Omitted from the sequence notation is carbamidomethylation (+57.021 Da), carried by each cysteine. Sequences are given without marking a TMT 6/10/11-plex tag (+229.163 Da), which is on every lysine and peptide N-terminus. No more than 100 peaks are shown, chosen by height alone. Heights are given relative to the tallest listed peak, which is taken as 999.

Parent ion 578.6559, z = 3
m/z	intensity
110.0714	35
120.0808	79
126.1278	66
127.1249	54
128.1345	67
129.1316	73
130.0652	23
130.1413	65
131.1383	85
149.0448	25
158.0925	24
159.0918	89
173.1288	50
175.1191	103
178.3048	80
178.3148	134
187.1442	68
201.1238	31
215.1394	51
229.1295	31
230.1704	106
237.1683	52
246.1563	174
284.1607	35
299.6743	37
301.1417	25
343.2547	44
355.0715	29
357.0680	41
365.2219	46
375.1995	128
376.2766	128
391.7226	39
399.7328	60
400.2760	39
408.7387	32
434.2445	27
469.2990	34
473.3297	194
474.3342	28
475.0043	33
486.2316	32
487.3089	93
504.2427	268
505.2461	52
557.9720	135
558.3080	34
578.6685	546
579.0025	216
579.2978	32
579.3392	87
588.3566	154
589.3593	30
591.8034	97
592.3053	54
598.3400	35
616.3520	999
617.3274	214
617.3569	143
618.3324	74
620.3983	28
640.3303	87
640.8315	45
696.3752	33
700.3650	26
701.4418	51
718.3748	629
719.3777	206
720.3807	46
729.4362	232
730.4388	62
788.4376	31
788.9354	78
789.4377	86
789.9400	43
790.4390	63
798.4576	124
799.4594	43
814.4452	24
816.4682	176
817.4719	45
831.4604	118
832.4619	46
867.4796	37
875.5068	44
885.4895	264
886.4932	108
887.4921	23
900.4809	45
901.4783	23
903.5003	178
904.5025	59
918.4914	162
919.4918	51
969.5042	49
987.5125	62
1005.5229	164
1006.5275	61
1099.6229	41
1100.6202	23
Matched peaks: y1 +R = 175.1191, y2 +A = 246.1563, y3 +E = 375.1995, y4 +E = 504.2427, y5 +L = 617.3274, y6 +T = 718.3748, y7 +L = 831.4604, y8 +S = 918.4914, y9 +S = 1005.5229, b1 +I = 343.2547, b2 +G = 400.2760, b3 +S = 487.3089, b4 +E = 616.3520, b5 +I = 729.4362, b6 +S = 816.4682, b7 +S = 903.5003, y1-NH3 = 158.0925, y2-NH3 = 229.1295, y4-H2O = 486.2316, y6-H2O = 700.3650, y8-H2O = 900.4809, y9-H2O = 987.5125, b3-H2O = 469.2990, b4-H2O = 598.3400, b6-H2O = 798.4576, b7-H2O = 885.4895, b9-H2O = 1099.6229, a4 = 588.3566, a5 = 701.4418, a7 = 875.5068, p++ = 867.4796, int IS-CO = 173.1288, int LT-CO = 187.1442, int IS = 201.1238, int LT = 215.1394, cleaved tag = 230.1704, reporter = 126.1278, reporter = 127.1249, reporter = 128.1345, reporter = 129.1316, reporter = 130.1413, reporter = 131.1383, y4 isotope = 505.2461, a4 isotope = 589.3593, b4 isotope = 617.3569, y5 isotope = 618.3324, y6 isotope = 719.3777, y6 2nd isotope = 720.3807, b5 isotope = 730.4388, b6-H2O isotope = 799.4594, b6 isotope = 817.4719, y7 isotope = 832.4619, b7-H2O isotope = 886.4932, b7-H2O 2nd isotope = 887.4921, y8-H2O isotope = 901.4783, b7 isotope = 904.5025, y8 isotope = 919.4918, y9 isotope = 1006.5275, b9-H2O isotope = 1100.6202
Shortlist:
* IGSEISSLTLEEAR	99%
Mods: only the fixed ones; Calculated monoisotopic mass: 1732.9410 Da; Observed mass: 1732.946 Da; Order not fixed by the main ion series: none

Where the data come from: Species sampled: Arabidopsis thaliana. Sample conditions: strain: Col-4; material: seedlings; genotype: wild type; medium: half-strength Murashige and Skoog, 1% sucrose, agar; fraction: 5. Cleaved with trypsin. How were the spectra acquired? On Orbitrap Fusion Lumos, using HCD.